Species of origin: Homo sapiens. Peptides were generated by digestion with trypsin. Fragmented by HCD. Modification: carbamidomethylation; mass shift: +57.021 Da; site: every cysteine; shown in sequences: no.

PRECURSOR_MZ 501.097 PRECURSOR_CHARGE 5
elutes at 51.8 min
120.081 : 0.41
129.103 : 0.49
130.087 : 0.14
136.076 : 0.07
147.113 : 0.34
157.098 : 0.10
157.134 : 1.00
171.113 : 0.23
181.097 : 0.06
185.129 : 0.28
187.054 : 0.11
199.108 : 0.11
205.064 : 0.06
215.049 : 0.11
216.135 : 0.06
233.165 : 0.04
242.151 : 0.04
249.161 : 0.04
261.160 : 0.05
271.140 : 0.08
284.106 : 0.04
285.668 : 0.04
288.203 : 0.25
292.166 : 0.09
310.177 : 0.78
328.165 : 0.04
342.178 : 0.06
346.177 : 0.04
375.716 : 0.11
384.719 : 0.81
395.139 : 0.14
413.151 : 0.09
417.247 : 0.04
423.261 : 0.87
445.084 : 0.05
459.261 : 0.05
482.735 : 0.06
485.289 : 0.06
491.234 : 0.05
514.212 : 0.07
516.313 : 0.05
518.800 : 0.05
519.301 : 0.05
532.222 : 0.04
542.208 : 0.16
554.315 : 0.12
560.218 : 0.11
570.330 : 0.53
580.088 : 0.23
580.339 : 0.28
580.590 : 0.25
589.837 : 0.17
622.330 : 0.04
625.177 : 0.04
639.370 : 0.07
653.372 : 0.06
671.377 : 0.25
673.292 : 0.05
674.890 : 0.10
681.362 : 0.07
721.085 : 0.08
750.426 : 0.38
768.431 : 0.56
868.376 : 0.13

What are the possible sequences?
ALGVNAMLRKVAVAAASKPHVEIR 0.99

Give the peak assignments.
a2 157.134; b2 185.129; b3 242.151; GVN internal 271.140; y2 288.203; GVNA internal 342.178; y6++ 375.716; y3 417.247; y4 516.313; y9++ 518.800; b10-NH3++ 519.301; y10++ 554.315; y11++ 589.837; y12++ 639.370; y5 653.372; y13++ 674.890; y20+++ 721.085; y6 750.426

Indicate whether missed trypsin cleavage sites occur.
The number of missed sites is 2: after R9 and K10.

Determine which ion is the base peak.
m/z 157.134 is a2: the first 2 residues (AL), charge 1+, minus CO.

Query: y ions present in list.
y2, y3, y4, y5, y6, y9, y10, y11, y12, y13 and y20.

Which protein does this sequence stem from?
Cellular retinoic acid-binding protein 1 (CRABP1, P29762), residues 22 to 45.